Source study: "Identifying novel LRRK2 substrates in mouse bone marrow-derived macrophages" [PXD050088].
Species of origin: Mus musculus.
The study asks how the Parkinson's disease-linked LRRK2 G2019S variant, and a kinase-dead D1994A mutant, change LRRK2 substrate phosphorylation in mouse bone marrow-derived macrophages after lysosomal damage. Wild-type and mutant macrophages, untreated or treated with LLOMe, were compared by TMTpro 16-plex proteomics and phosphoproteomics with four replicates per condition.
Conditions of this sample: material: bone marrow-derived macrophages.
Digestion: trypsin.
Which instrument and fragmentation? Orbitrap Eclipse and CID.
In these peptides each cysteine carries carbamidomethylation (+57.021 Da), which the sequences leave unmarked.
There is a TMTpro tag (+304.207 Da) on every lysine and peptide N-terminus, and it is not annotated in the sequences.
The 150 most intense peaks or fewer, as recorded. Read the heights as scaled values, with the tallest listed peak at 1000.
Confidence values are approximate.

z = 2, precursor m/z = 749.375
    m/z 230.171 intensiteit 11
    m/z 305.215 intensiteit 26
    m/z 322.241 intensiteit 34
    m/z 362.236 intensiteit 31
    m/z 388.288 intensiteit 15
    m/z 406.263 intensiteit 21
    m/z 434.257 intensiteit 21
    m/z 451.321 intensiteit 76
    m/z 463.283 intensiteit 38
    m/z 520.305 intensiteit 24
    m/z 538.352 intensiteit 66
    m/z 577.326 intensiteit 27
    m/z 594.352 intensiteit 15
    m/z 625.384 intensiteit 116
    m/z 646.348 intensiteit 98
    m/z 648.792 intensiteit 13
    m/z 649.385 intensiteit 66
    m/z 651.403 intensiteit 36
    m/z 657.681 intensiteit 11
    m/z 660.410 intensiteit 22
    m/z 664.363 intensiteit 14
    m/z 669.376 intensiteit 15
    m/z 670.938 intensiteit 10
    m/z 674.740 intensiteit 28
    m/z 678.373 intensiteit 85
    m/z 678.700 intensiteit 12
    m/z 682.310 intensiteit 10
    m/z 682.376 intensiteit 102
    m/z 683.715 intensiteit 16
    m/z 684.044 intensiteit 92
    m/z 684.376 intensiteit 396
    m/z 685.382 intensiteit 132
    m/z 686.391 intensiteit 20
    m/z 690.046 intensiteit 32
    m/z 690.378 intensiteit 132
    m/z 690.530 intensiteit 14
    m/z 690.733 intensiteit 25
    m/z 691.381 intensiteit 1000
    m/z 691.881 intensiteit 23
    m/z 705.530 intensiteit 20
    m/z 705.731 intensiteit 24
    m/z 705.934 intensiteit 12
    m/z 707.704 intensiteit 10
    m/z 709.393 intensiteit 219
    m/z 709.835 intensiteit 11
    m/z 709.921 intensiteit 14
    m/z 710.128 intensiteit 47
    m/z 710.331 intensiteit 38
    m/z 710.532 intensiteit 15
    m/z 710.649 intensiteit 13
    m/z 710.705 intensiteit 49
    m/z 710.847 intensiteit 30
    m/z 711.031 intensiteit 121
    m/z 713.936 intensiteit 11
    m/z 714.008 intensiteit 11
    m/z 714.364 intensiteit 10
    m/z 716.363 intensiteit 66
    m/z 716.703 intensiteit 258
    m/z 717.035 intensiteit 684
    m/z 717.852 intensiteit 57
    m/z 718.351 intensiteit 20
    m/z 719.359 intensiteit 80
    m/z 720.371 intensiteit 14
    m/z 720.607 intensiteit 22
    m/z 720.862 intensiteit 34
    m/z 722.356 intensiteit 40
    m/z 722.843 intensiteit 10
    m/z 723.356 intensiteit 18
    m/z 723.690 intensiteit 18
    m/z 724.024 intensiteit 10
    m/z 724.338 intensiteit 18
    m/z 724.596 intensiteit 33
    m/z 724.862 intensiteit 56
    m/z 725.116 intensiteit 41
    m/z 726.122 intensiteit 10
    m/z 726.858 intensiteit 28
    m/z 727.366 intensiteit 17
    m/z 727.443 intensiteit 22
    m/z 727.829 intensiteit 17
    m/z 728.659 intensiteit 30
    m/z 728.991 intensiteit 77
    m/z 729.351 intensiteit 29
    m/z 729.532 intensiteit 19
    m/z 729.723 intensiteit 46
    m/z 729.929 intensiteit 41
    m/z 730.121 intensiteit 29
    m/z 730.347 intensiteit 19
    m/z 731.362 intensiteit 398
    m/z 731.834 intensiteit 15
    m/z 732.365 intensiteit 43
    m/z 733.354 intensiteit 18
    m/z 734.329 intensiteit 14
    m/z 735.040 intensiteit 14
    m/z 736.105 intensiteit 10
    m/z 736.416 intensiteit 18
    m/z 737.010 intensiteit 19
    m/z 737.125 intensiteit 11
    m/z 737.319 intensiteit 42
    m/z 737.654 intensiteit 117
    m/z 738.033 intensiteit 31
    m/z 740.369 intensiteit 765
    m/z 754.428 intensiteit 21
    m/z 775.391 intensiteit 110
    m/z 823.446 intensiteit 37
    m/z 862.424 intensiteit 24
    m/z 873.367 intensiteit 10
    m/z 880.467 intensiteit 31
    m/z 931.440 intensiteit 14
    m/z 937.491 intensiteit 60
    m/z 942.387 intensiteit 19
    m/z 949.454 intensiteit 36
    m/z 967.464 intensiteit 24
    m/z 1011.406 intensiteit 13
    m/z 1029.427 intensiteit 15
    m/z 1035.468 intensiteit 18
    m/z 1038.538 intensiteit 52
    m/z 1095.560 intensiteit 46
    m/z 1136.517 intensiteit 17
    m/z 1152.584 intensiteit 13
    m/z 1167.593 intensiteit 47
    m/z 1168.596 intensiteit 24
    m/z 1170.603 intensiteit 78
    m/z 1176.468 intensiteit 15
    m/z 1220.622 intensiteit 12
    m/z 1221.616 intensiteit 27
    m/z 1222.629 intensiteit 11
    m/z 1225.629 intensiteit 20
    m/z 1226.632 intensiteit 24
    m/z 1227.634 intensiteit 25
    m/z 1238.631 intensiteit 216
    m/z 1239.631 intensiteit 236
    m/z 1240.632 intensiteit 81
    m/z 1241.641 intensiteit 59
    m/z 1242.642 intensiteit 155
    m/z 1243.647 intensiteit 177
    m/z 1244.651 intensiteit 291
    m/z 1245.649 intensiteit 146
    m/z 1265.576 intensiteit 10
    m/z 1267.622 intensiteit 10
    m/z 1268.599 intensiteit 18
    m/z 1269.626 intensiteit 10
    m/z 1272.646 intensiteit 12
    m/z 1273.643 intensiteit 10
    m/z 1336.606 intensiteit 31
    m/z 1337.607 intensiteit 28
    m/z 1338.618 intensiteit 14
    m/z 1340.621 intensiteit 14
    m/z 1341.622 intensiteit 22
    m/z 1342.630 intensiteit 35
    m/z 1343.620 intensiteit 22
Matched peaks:
y1 +K	451.32
y2 +S	538.35
y3 +S	625.38
y4 +E	754.43
y7 +GGS[+79.9663]	1035.47
y8 +T	1136.52
b1 +G	362.24
b2 +T	463.28
b3 +G	520.31
b4 +G	577.33
b6 +S[+79.9663]E	873.37
y4-H2O	736.42
y5-H3PO4	823.45
y6-H3PO4	880.47
y7-H3PO4	937.49
y8-H3PO4	1038.54
b5-H3PO4	646.35
b6-H3PO4	775.39
b7-H3PO4	862.42
b7-H2O	942.39
b8-H3PO4	949.45
b8-H2O	1029.43
precursor-H2O²⁺	740.37
cleaved tag	305.22
ID: GTGGS[+79.9663]ESSK (0.99)
Elemental formula: C46[13C]14H103N12[15N]4O25P
Backbone bonds with an ion: 8 of 8
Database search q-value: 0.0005
Observed mass: 1496.735 Da